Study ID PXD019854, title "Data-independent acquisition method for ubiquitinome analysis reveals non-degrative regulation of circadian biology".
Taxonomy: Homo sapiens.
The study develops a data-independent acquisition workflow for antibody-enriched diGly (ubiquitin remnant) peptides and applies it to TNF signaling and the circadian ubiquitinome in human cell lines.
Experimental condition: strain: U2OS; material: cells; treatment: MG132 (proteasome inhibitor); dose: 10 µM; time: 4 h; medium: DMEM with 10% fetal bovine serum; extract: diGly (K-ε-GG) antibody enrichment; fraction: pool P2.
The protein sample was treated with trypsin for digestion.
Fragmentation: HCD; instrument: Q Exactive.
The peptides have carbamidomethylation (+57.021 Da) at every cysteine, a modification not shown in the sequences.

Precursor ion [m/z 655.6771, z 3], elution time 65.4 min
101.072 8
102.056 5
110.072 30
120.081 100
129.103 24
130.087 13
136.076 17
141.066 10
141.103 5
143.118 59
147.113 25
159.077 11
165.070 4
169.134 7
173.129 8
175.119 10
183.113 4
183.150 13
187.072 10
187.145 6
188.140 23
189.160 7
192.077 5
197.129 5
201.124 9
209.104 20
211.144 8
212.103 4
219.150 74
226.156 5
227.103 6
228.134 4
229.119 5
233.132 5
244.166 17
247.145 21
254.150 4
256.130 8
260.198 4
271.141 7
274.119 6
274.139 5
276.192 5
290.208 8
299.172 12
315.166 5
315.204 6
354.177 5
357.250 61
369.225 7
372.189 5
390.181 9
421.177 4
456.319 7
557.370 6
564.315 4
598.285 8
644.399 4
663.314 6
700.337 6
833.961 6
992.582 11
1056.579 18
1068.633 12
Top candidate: VFSSVM(ox)K(gg)PENM(ox)IVPIK
How sure: 90%
Runners-up: none close
Modified residues: oxidation on M6, a diglycine remnant of ubiquitin on K7 and oxidation on M11
Molecular formula: C87H145N21O26S2
Explained intensity: 46%
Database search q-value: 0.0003
Source protein: Coiled-coil domain-containing protein R3HCC1L (R3HCC1L, Q7Z5L2)
Species: Homo sapiens
Annotated peaks: 147.113 is y1+, 260.198 is y2+, 357.250 is y3+, 456.319 is y4+, 1056.579 is y9+, 247.145 is b2+, 129.103 is y1-H2O+, 130.087 is y1-NH3+, 992.582 is y9-CH4SO+, 219.150 is a2+, 256.130 is internal SSV-H2O, 274.139 is internal SSV, 421.177 is internal SSVM(ox), 700.337 is internal PENM(ox)IV, 102.056 is E immonium, 120.081 is F immonium